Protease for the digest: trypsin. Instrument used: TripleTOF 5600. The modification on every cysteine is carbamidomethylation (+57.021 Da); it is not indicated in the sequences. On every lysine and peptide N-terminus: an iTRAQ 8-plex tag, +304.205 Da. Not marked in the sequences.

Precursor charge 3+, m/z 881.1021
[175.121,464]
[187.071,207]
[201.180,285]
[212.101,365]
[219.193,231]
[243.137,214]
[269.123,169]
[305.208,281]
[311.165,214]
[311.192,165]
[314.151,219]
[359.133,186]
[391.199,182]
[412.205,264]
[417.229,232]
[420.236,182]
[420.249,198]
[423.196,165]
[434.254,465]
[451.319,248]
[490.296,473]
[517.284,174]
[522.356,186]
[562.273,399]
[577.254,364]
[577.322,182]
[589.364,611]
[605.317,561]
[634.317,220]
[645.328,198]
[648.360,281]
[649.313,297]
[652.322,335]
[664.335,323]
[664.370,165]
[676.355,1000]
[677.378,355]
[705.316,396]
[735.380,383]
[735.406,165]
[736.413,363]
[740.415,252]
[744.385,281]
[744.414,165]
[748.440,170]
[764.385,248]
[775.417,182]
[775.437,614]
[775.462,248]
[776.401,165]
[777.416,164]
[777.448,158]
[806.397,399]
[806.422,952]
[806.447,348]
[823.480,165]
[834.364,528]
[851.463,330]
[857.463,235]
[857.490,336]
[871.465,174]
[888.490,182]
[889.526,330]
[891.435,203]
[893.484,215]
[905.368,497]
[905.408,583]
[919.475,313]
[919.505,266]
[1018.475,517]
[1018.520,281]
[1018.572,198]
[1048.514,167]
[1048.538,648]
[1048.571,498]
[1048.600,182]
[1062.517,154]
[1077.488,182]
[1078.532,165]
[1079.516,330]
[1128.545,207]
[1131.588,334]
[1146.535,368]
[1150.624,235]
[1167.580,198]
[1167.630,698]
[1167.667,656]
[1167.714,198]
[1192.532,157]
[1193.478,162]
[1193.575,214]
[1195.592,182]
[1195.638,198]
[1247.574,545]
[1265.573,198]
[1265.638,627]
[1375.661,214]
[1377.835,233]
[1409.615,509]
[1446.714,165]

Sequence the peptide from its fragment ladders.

The 3+ precursor at m/z 881.1021 corresponds to a neutral mass of 2640.284 Da.

From the C-terminus, the y series, with water plus one proton (19.018) as its origin:
y1 175.121: +156.103 = R
y3 391.199: +216.078 = a gap that may be D + T, or E + S (this step gives no order)
y5 577.254: +186.055 = a gap that may be A + D, or E + G (this step gives no order)
y6 705.316: +128.062 = Q
y7 834.364: +129.048 = E
y8 905.408: +71.044 = A
y9 1018.475: +113.067 = L/I
y10 1146.535: +128.060 = Q
y11 1247.574: +101.039 = T
Taking the last y ion from MH+ leaves 1393.72 = an open gap

The b series goes from the N-terminus, and its starting value is a proton (1.007):
b1 434.254: +433.247 = E with the terminal +304.21
b3 664.335: +230.081 = a gap that may be E + T (this step gives no order)
b4 735.380: +71.045 = A
b5 806.422: +71.042 = A
b6 919.505: +113.083 = L/I
b7 1048.538: +129.033 = E
b8 1195.592: +147.054 = F

Joining the ladders at b 1195.592 and y 1247.574: 199.13 = an open gap

The steps fix E{230.081}AALEF{199.13}TQLAEQ{186.055}{216.078}R, where a mass stands for residues that they leave open. Leu and Ile weigh the same, so both are written L.

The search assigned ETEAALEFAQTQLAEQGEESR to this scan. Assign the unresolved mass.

TE accounts for the 230.081 gap (calc. 230.090).
AQ accounts for the 199.13 gap (calc. 199.096).
GE accounts for the 186.055 gap (calc. 186.064).
ES accounts for the 216.078 gap (calc. 216.075).
Whole peptide: calculated 2640.282 Da, measured 2640.284.

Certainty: 0.99
Identified fragments: 175.121 is y_1, 391.199 is y_3, 577.254 is y_5, 705.316 is y_6, 834.364 is y_7, 905.408 is y_8, 1018.475 is y_9, 1146.535 is y_10, 1247.574 is y_11, 1375.661 is y_12, 434.254 is b_1, 664.335 is b_3, 735.380 is b_4, 806.422 is b_5, 919.505 is b_6, 1048.538 is b_7, 1195.592 is b_8, 1128.545 is y_10-H2O, 517.284 is b_2-H2O